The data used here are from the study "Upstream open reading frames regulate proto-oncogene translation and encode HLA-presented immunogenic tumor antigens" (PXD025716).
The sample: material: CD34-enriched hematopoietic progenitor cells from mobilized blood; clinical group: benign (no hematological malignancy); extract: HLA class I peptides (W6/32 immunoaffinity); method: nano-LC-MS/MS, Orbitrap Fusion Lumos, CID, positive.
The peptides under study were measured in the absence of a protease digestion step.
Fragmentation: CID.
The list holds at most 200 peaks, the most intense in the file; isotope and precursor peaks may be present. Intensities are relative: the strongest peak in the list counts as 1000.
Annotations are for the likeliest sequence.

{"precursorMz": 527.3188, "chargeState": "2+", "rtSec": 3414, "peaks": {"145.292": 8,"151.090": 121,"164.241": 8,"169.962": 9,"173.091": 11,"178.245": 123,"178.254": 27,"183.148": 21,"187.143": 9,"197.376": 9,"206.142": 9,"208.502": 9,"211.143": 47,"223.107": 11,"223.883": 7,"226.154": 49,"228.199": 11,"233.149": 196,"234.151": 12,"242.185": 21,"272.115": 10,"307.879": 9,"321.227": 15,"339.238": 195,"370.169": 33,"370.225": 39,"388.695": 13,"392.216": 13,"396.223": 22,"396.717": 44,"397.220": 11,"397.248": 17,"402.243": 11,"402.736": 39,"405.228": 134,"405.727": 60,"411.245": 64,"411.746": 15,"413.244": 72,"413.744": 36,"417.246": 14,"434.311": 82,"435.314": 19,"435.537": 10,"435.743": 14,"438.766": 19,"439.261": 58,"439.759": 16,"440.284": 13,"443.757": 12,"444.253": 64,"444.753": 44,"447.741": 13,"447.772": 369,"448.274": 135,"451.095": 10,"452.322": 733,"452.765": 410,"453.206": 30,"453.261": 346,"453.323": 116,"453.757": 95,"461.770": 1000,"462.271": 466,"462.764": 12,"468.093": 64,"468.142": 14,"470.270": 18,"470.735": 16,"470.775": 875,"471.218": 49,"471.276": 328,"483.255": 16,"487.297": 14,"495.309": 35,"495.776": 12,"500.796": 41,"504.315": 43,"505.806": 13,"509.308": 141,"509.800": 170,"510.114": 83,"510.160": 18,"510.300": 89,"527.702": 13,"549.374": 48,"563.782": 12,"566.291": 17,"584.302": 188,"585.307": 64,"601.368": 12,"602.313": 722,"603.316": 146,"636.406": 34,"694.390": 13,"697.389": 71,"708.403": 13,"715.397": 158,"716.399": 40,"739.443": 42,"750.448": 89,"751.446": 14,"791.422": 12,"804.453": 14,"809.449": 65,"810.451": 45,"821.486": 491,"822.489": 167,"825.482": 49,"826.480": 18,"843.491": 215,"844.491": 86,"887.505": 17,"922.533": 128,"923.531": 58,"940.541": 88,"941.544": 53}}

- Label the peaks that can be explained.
  y2 +TL 233.149 | y6 602.313 | y7 +I 715.397 | y8 +K 843.491 | y9 +P 940.541 | y9 2+ 470.775 | b2 +LP 211.143 | b3 +K 339.238 | b4 +I 452.322 | b5 +P 549.374 | b6 +S 636.406 | b7 +N 750.448 | b8 +A 821.486 | b8 2+ 411.245 | b9 +T 922.533 | b9 2+ 461.770 | y6-H2O 584.302 | y7-H2O 697.389 | y8-H2O 825.482 | y8-H2O 2+ 413.244 | b3-H2O 321.227 | b4-H2O 434.311 | b8-NH3 804.453 | b8-H2O 2+ 402.243 | b8-NH3 2+ 402.736 | b9-H2O 2+ 452.765 | a2 183.148 | internal AT 173.091 | internal PK 226.154 | internal KI 242.185 | internal PSNA 370.169 | internal PSNAT 471.218 | y2 iso1 234.151 | b8 2+ iso1 411.746 | y8-H2O 2+ iso1 413.744 | b4-H2O iso1 435.314 | b9 2+ iso1 462.271 | y9 2+ iso1 471.276 | y6-H2O iso1 585.307 | y6 iso1 603.316 | y7 iso1 716.399 | b7 iso1 751.446 | b8 iso1 822.489 | y8-H2O iso1 826.480 | y8 iso1 844.491 | b9 iso1 923.531 | y9 iso1 941.544

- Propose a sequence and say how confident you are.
  LPKIPSNATL
Reliability: secure, 99%
Alternative assignments: none

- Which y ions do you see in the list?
  y2, y6, y7, y8 and y9.

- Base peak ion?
  The m/z 461.770 peak is b9 2+, meaning the first 9 residues (LPKIPSNAT), charge 2+.